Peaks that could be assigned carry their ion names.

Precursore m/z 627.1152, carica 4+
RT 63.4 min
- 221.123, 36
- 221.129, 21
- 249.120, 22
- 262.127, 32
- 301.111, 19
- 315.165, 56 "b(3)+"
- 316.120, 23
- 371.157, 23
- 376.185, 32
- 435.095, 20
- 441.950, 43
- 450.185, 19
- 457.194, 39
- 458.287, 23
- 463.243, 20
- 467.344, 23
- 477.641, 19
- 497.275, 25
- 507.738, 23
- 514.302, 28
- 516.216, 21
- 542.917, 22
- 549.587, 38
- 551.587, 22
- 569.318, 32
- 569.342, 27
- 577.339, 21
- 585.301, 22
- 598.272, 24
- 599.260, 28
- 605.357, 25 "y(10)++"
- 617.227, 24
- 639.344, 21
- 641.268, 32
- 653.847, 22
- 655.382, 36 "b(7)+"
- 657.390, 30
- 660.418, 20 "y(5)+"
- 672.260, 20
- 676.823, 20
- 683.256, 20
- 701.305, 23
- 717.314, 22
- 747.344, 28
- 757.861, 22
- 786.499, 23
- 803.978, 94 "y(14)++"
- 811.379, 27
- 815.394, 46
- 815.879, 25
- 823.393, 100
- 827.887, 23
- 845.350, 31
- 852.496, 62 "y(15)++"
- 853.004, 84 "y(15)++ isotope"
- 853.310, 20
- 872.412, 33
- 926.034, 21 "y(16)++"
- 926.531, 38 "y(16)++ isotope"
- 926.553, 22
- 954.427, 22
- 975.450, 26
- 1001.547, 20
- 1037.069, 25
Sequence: ISNLGGIFPGNLIGHEILIRPFK (confidence 90%)
Elemental formula: C118H189N31O29 | Calculated monoisotopic mass: 2504.4267 Da | Share of listed intensity explained: 23% | Cleavages seen: 6 of 22 | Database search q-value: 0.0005 | Source protein: Tetrahedral aminopeptidase (NEF87_002436, A0ABY6HRL5) | Protein positions: 85-107 | Precursor neutral mass: 2504.432 Da | Order not shown by the fragments: I1-N3, L4-I7, G10-I13, G14-L18, I19-K23

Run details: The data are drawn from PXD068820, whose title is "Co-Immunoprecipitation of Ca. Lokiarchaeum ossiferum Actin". The material is from Candidatus Lokiarchaeum ossiferum. Conditions of this sample: material: formaldehyde-crosslinked cell lysate; treatment: IgG beads (control); extract: immunoprecipitation, on-bead digest. Protease for the digest: trypsin. MS/MS acquired on timsTOF HT.